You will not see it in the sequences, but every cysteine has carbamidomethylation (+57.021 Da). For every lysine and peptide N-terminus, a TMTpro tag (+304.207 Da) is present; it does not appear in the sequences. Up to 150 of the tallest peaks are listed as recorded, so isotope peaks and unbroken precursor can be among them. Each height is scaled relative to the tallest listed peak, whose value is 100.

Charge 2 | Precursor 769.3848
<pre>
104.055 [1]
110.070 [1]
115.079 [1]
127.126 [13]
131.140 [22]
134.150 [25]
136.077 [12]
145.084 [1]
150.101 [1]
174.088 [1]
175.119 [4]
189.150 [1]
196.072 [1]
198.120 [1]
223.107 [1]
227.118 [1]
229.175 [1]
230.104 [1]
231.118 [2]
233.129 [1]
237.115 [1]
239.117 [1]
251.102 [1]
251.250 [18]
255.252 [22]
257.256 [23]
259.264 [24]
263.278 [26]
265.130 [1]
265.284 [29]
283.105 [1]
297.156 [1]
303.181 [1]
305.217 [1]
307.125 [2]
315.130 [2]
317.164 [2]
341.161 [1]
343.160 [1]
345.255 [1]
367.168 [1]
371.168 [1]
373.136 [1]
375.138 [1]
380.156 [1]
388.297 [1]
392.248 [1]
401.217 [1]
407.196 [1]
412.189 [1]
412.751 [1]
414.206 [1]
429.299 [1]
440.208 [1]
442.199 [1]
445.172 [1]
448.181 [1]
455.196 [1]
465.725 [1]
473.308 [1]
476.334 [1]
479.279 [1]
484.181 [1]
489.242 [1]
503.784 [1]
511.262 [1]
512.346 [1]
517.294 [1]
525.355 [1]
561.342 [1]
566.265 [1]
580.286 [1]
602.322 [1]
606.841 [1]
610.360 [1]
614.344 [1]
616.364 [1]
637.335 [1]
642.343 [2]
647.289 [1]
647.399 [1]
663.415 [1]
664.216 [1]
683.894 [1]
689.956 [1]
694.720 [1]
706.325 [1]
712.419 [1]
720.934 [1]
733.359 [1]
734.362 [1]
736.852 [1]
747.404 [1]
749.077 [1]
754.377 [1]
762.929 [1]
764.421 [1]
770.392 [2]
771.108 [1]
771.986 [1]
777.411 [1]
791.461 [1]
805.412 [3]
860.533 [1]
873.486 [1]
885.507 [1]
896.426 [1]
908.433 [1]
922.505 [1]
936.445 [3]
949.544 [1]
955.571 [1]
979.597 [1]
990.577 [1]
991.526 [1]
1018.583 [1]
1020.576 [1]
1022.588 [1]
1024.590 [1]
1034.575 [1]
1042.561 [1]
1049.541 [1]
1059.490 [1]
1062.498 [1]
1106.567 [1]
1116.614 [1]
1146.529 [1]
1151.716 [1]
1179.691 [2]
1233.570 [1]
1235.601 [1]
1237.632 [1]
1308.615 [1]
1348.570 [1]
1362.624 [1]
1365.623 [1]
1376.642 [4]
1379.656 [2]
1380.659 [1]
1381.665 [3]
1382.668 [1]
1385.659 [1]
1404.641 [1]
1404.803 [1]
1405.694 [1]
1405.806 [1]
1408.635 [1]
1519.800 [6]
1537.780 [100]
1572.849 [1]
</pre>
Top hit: SSYYMIGEQR (good, 90%)
Calculated mass: 1536.7567 Da; Precursor error: -1.1 ppm; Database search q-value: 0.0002; Measured neutral mass: 1536.755 Da; Residues whose order the peaks leave open: none
Fragment assignments: 104.06 (M immonium), 127.13 (tag reporter), 131.14 (tag reporter), 134.15 (tag reporter), 136.08 (Y immonium), 175.12 (y1), 303.18 (y2), 305.22 (cleaved tag), 392.25 (b1), 414.21 (y3-H2O), 440.21 (y7-NH3²⁺), 479.28 (b2), 489.24 (y4), 602.32 (y5), 614.34 (a3), 642.34 (b3), 733.36 (y6), 734.36 (y6 isotope), 777.41 (a4), 805.41 (b4), 896.43 (y7), 936.45 (b5), 1049.54 (b6), 1059.49 (y8), 1106.57 (b7), 1146.53 (y9), 1235.60 (b8)

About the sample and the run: Organism of origin: Cricetulus griseus. Conditions of this sample: run type: fraction series; strain: CHO-K1 GS; material: cells; extract: tryptic peptides, high pH reversed-phase fraction; fraction: fraction 2. The sample was digested using trypsin. Instrument of acquisition: timsTOF Pro.